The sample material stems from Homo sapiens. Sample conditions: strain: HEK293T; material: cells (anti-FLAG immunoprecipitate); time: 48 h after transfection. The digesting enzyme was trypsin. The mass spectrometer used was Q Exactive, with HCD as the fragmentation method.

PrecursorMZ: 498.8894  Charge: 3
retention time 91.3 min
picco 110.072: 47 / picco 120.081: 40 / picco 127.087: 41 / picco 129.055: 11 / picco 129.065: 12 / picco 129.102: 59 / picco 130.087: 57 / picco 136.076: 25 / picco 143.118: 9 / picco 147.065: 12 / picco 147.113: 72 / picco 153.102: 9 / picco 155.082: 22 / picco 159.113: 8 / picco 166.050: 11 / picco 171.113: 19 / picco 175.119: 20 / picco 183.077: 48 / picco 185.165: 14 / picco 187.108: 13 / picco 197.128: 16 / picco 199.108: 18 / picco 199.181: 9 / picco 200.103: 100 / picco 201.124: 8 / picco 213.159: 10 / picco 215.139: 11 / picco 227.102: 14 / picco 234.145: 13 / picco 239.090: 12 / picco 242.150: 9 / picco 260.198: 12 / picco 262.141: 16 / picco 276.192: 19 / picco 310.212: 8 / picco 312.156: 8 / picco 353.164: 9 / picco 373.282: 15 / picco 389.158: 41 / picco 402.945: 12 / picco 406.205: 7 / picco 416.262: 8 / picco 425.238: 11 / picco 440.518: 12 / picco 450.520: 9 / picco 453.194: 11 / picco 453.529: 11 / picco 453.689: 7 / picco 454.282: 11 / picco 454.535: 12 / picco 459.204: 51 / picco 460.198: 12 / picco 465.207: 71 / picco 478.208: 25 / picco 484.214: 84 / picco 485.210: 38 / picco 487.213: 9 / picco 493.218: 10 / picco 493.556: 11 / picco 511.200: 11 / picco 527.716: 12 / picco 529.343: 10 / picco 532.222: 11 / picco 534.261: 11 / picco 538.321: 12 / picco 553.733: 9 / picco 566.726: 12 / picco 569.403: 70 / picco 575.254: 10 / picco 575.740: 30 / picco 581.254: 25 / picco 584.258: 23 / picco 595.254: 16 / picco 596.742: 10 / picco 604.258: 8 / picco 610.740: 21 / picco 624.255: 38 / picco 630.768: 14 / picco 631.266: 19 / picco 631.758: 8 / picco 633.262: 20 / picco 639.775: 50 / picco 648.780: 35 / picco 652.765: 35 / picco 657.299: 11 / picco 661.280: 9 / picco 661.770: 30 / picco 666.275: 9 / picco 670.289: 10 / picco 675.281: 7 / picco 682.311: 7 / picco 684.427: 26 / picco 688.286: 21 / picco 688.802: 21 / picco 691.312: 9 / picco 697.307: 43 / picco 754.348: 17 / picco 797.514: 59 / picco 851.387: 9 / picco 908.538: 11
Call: TPELNLDQFHDK, carrying a calcium ion in place of two protons (+37.947 Da) at an undetermined site
Confidence: good, 90%
Not ruled out: n/a
Protein: Calnexin (CANX, P27824)
Neutral mass: 1493.646 Da
Identified fragments: imm. H (110.072), imm. F (120.081), y1-H2O (129.102), y1-NH3 (130.087), y1 (147.113), a2 (171.113), b2 (199.108), y3++ (200.103), y2 (262.141), y11+++ (465.207), precursor-NH3+++ (493.218), precursor-NH3+++ iso1 (493.556), y8++ (527.716), y9-H2O++ (575.254), y9-NH3++ (575.740), y9++ (584.258), y10-H2O++ (639.775), y10++ (648.780), y5-NH3 (657.299), y11++ (697.307)